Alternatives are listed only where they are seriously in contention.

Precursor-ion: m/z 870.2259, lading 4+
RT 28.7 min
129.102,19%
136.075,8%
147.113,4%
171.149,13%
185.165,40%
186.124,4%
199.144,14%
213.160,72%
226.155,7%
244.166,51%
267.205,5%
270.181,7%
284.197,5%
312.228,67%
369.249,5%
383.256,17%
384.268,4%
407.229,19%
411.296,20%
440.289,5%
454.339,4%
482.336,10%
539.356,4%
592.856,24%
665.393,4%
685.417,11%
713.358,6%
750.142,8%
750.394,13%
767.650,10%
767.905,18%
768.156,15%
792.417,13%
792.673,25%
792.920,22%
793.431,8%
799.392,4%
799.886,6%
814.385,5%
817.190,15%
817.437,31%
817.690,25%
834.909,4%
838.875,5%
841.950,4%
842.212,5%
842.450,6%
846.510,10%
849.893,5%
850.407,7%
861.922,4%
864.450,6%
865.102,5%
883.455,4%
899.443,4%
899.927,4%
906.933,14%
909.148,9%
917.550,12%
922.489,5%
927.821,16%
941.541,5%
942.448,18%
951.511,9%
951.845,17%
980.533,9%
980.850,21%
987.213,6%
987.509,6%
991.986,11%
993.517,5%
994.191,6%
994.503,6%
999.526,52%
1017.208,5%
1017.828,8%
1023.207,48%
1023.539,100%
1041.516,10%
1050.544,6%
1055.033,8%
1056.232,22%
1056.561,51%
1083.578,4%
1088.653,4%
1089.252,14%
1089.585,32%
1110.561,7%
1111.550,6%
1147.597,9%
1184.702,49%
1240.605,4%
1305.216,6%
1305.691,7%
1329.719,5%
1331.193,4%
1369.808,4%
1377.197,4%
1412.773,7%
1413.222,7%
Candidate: LVVVAGSAGN[Deamidated]GKEERPTPMVDGKPGLAGGIVIYPK (75%)
Interpreted peaks:
147.11,y1
244.17,y2
407.23,y3
846.51,y8
917.55,y9
1184.70,y12
592.86,y12++
1369.81,y14
685.42,y14++
1305.22,y25++
927.82,y27+++
951.51,y28+++
980.53,y29+++
999.53,y30+++
1023.21,y31+++
1056.23,y32+++
792.42,y32++++
1089.25,y33+++
817.19,y33++++
841.95,y34++++
213.16,b2
312.23,b3
411.30,b4
482.34,b5
539.36,b6
1055.03,b21++
1147.60,b23++
129.10,y1-H2O
226.16,y2-H2O
185.17,a2
454.34,a5
171.15,internal VV-CO
186.12,internal GK
199.14,internal VV
270.18,internal VVA
369.25,internal VVVA
136.08,Imm-Y
792.67,y32++++ M+1
792.92,y32++++ M+2
817.44,y33++++ M+1
817.69,y33++++ M+2
951.85,y28+++ M+1
1023.54,y31+++ M+1
1056.56,y32+++ M+1
1089.59,y33+++ M+1

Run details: Organism of origin: Akkermansia muciniphila ATCC BAA-835. Experimental condition: strain: MucT (ATCC BAA-835); material: cells; medium: basal medium; treatment: vehicle control; time: 12 h. Enzymatic digestion was performed using trypsin. Run on Orbitrap Exploris 480, fragmented with HCD.